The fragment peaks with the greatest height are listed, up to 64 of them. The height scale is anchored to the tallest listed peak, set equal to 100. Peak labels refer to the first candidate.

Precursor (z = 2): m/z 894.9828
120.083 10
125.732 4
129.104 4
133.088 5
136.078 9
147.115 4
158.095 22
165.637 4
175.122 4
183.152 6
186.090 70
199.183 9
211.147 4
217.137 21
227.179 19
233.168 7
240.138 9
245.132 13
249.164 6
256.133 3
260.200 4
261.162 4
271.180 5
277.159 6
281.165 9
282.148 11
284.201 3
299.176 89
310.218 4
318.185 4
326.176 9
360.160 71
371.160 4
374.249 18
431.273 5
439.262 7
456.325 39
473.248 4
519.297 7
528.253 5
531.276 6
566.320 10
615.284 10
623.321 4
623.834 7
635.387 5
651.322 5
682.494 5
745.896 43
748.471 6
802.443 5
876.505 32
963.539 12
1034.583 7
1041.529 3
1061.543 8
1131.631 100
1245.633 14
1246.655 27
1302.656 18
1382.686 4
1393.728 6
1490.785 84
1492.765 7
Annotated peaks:
mz,ion
175.122,y1 +R
519.297,y5
876.505,y8 +PFI
963.539,y9 +S
1034.583,y10 +A
1131.631,y11 +P
566.320,y11++
1246.655,y12 +D
623.834,y12++
1393.728,y13 +F
1490.785,y14 +P
745.896,y14++
802.443,y15++ +I
186.090,b2 +NA
299.176,b3 +I
281.165,b3-H2O
282.148,b3-NH3
158.095,a2
271.180,a3
183.152,internal-IP-CO
211.147,internal-IP
217.137,internal-PF-CO
233.168,internal-FI-CO
245.132,internal-PF
256.133,internal-PAS
261.162,internal-FI
360.160,internal-PFD
371.160,internal-DPAS
473.248,internal-IPFD
528.253,internal-PFDPA
615.284,internal-PFDPAS
120.083,imm(F)
Peptide candidates:
#1 NAIPFDPASPFITSGVR, probability 0.99
Elemental formula: C82H125N21O24
Mass error: +17.0 ppm
Matched intensity: 74%
Backbone bonds with an ion: 10 of 16

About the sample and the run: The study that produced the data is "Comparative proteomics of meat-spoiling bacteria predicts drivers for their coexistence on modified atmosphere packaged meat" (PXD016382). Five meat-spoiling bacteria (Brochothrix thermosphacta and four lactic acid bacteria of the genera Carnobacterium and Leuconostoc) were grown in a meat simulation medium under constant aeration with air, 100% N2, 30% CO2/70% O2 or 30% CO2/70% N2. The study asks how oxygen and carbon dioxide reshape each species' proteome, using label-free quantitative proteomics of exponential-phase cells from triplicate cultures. Experimental condition: material: bacterial cells; medium: meat simulation medium; time: exponential growth phase. Digestion of the proteins employed trypsin. How were the spectra acquired? On Q Exactive HF-X, using HCD.